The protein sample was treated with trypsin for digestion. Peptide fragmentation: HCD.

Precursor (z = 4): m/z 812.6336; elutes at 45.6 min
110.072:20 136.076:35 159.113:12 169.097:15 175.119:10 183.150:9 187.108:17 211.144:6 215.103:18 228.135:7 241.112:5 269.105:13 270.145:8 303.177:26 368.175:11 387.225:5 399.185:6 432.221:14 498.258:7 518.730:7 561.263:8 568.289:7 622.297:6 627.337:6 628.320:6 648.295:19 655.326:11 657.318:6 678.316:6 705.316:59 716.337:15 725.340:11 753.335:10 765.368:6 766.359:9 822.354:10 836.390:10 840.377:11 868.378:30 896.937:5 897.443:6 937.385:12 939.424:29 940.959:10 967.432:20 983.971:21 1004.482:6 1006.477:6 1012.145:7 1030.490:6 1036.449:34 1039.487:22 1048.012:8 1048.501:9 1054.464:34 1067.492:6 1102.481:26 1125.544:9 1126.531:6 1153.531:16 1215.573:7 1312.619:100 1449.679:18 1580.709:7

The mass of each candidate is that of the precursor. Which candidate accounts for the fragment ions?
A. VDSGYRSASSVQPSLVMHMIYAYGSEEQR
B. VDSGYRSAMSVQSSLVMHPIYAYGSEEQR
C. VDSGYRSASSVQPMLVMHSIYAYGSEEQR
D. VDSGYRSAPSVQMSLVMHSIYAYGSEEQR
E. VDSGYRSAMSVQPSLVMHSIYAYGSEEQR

B, peptide VDSGYRSAMSVQSSLVMHPIYAYGSEEQR. Match counts for b and y ions: 14 for A, 22 for B, 14 for C, 14 for D and 19 for E.

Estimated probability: 99%
Peak annotations: imm H (110.072); imm Y (136.076); y1 (175.119); int. PI-CO (183.150); a2 (187.108); int. PI (211.144); b2 (215.103); int. VQ (228.135); int. MH-CO (241.112); int. MH (269.105); y2 (303.177); int. VMH (368.175); int. SSLV (387.225); y3 (432.221); b10-H2O²⁺ (518.730); y4 (561.263); y5 (648.295); b6 (678.316); y6 (705.316); y12-H2O²⁺ (716.337); y12²⁺ (725.340); b8 (836.390); y7 (868.378); y15²⁺ (896.937); y15²⁺ 13C (897.443); y8 (939.424); b9 (967.432); y17²⁺ (983.971); b10-H2O (1036.449); y18-NH3²⁺ (1039.487); b10 (1054.464); y9 (1102.481); a11 (1125.544); b11 (1153.531); y10 (1215.573); y11 (1312.619); y12 (1449.679); y13 (1580.709)